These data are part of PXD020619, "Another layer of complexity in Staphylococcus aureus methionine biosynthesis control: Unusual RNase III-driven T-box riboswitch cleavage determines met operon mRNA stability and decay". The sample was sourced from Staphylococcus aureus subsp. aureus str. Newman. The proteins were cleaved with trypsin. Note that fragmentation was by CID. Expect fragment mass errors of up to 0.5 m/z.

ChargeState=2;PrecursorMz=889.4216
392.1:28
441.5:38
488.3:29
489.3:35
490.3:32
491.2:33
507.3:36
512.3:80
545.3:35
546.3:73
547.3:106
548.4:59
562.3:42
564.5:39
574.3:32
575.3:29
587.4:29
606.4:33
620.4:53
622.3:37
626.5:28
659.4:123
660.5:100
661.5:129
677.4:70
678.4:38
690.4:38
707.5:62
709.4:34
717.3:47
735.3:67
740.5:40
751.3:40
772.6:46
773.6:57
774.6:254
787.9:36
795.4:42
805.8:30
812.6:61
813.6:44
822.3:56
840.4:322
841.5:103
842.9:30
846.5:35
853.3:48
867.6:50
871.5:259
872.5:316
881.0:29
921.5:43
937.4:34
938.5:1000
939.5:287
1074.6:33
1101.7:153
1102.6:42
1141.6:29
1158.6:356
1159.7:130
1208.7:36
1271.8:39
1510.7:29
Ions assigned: b3+ = 392.1, b4-H2O+ = 489.3, b4+ = 507.3, b5+ = 620.4, y5+ = 626.5, b6-H2O+ = 659.4, b6+ = 677.4, b6+ isotope = 678.4, y6+ = 740.5, b7+ = 840.4, y7+ = 841.5, y8-NH3+ = 921.5, b8+ = 937.4, y8+ = 938.5, y8+ isotope = 939.5, y9+ = 1101.7, y9+ isotope = 1102.6, y10-NH3+ = 1141.6, y10+ = 1158.6, y10+ isotope = 1159.7, b13+ = 1510.7
Candidates, best first:
1. LYDDLGYPTNENDLK[Label:13C(6)15N(2)] (0.99)
Modifications: a heavy SILAC label on K15
Formula: C72[13C]6H116N16[15N]2O29
Calculated monoisotopic mass: 1776.8298 Da
Intensity explained: 52%
Backbone bonds with an ion: 9 of 14
Source protein: Acetyltransferase, GNAT family protein (NWMN_1933, A0A0H3KHU0)
Location: 25-39
Precursor neutral mass: 1776.829 Da